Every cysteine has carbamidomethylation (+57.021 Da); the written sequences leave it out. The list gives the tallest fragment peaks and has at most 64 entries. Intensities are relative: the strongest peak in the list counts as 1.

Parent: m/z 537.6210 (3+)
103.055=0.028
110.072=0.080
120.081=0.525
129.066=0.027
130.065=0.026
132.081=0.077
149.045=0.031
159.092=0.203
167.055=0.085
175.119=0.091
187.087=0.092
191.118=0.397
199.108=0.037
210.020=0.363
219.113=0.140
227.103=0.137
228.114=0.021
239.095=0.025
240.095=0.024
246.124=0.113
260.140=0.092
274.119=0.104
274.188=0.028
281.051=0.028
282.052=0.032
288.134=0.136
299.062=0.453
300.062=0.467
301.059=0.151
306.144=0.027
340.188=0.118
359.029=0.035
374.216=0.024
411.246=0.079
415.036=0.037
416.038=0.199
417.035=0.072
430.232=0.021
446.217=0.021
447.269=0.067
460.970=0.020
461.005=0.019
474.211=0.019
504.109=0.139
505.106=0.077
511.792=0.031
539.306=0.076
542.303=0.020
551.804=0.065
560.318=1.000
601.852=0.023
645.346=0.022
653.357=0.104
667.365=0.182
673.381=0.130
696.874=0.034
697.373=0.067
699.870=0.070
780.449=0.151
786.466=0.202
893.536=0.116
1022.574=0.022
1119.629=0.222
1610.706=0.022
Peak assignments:
y1: 175.119
y2: 274.188
y3: 411.246
y4: 539.306
y5: 667.365
y6: 780.449
y7: 893.536
y7(2+): 447.269
y8: 1022.574
y8(2+): 511.792
y9: 1119.629
y9(2+): 560.318
y10(2+): 653.357
y11(2+): 696.874
b2: 219.113
b3: 306.144
y9-NH3(2+): 551.804
b3-H2O: 288.134
b4-H2O: 474.211
a2: 191.118
int. PE-CO: 199.108
int. PE: 227.103
int. SW-CO: 246.124
int. SW: 274.119
int. PEL: 340.188
imm. H: 110.072
imm. F: 120.081
imm. W: 159.092
Peptide call: AFSWPELLQQHVR - 0.99
Mods: none
Chemical formula: C75H111N21O19
Monoisotopic mass: 1609.8365 Da
Matched intensity: 57%
Bonds covered: 11 of 12
Source protein: Zinc finger protein 555 (ZNF555, Q8NEP9)
Organism: Homo sapiens
Observed mass: 1609.841 Da
Order not shown by the fragments: A1-F2

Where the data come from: The biological source of the sample is Homo sapiens. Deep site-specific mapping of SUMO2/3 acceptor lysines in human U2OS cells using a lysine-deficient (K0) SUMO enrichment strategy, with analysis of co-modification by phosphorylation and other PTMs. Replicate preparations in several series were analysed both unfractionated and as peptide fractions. Experimental condition: strain: U2OS; material: cells; method: Q Exactive HF; fraction: F6. Protein digestion was performed with trypsin. Fragmentation type: HCD.